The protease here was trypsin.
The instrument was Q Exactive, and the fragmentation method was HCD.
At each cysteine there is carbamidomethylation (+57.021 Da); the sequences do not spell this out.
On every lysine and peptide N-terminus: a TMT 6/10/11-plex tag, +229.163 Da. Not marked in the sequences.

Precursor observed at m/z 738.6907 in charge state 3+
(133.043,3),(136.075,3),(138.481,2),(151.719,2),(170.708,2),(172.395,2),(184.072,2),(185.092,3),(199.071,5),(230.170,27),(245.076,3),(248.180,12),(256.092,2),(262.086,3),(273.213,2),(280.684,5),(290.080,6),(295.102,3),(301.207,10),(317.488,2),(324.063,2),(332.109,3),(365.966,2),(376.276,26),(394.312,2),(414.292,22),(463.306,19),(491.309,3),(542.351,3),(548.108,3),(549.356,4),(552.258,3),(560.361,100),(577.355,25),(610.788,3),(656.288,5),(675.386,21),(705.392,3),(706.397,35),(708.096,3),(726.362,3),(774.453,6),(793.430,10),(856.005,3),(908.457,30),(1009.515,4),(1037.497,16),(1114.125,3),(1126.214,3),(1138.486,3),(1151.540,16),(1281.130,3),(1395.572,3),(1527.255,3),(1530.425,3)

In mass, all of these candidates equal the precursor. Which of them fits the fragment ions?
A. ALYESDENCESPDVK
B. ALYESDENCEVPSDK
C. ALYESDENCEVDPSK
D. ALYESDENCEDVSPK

C, peptide ALYESDENCEVDPSK.

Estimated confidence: 99%
Peak identities:
- C(cam) immonium, 133.043
- Y immonium, 136.075
- int(PS), 185.092
- tag ion, 230.170
- int(DE), 245.076
- int(CE-CO), 262.086
- a1, 273.213
- y3 2+, 280.684
- int(CE), 290.080
- b1, 301.207
- int(ESD), 332.109
- y1, 376.276
- b2, 414.292
- y2, 463.306
- y3-H2O, 542.351
- a3, 549.356
- y3, 560.361
- b3, 577.355
- y4, 675.386
- b4, 706.397
- y5, 774.453
- b5, 793.430
- b6, 908.457
- b7, 1037.497
- b8, 1151.540